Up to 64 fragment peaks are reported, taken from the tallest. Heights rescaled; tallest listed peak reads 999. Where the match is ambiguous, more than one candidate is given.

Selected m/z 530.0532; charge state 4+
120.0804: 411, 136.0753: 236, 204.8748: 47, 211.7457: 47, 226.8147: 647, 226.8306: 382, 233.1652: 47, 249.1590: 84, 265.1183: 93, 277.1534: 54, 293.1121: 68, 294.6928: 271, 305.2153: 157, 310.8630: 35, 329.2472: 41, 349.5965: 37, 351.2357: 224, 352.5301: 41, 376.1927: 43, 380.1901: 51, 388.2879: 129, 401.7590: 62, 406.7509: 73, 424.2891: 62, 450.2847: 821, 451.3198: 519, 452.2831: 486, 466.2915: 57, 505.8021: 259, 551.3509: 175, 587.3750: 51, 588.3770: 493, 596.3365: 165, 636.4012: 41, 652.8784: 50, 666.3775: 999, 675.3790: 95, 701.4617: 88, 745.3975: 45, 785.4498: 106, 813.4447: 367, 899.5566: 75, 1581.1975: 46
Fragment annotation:
- y_1, 451.3198
- y_2, 588.3770
- y_2^2, 294.6928
- y_3, 701.4617
- y_3^2, 351.2357
- y_4^2, 401.7590
- y_5, 899.5566
- y_5^2, 450.2847
- y_7^2, 596.3365
- y_8^2, 652.8784
- b_1, 452.2831
- b_2, 551.3509
- b_3, 666.3775
- b_4, 813.4447
- y_6-H2O^2, 505.8021
- a_1, 424.2891
- a_4, 785.4498
- int. LY-CO, 249.1590
- int. YE-CO, 265.1183
- int. LY, 277.1534
- int. YE, 293.1121
- imm F, 120.0804
- imm Y, 136.0753
- intact tag, 305.2153
Candidate: [TMTpro]-FVDFLYEPTLHK[TMTpro]
Probability correct: 99%
PTMs: a TMTpro tag on the N-terminus and a TMTpro tag on K12
Elemental formula: C90[13C]14H155N17[15N]4O25
Precursor mass error: -0.8 ppm
Bond coverage: 10 of 11
Protein: Putative formiminoglutamase (Bd1603, Q6MMM4)
Protein's organism: Bdellovibrio bacteriovorus
Neutral mass: 2116.184 Da

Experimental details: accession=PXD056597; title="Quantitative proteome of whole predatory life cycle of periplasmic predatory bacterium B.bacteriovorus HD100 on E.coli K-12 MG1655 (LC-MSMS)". The biological source of the sample is Bdellovibrio bacteriovorus HD100. Proteins were subjected to digestion with trypsin. Source instrument: Orbitrap Fusion Lumos.